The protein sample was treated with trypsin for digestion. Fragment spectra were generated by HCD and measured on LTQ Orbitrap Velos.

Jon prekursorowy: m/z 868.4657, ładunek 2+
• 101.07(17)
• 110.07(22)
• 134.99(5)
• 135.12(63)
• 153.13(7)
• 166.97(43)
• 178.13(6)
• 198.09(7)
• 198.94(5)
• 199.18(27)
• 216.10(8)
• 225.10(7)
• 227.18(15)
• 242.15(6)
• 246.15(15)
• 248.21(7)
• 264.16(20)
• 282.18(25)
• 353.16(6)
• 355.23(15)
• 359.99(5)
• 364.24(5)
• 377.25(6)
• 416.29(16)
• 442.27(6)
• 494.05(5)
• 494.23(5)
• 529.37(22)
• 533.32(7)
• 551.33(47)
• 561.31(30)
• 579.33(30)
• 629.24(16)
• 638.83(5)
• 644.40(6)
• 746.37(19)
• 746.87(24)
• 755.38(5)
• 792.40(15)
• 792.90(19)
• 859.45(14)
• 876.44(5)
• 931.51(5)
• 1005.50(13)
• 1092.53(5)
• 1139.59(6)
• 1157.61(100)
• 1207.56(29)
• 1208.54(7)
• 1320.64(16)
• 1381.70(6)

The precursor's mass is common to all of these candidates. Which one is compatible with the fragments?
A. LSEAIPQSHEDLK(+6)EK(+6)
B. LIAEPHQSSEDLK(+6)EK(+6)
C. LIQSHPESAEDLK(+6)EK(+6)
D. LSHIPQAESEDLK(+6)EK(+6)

Answer: C, LIQSHPESAEDLK(+6)EK(+6). The b and y ions that match come to 9 for A, 12 for B, 17 for C and 10 for D.

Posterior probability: 0.99
Labelled peaks: imm Q = 101.07 | imm H = 110.07 | y1-H2O = 135.12 | y1 = 153.13 | int QS-H2O = 198.09 | a2 = 199.18 | int QS = 216.10 | int SH = 225.10 | b2 = 227.18 | int IQ = 242.15 | int LK(+6) = 248.21 | y2-H2O = 264.16 | y2 = 282.18 | int QSH = 353.16 | b3 = 355.23 | int LK(+6)E = 377.25 | y3 = 416.29 | b4 = 442.27 | y4 = 529.37 | a5 = 551.33 | b5-H2O = 561.31 | b5 = 579.33 | int PESAED = 629.24 | y11-H2O++ = 638.83 | y5 = 644.40 | y13-H2O++ = 746.37 | y13-NH3++ = 746.87 | y13++ = 755.38 | b14++ = 792.40 | b14++ isotope = 792.90 | precursor-H2O++ = 859.45 | y8 = 931.51 | b10 = 1092.53 | y10-H2O = 1139.59 | y10 = 1157.61 | b11 = 1207.56 | b12 = 1320.64 | y12 = 1381.70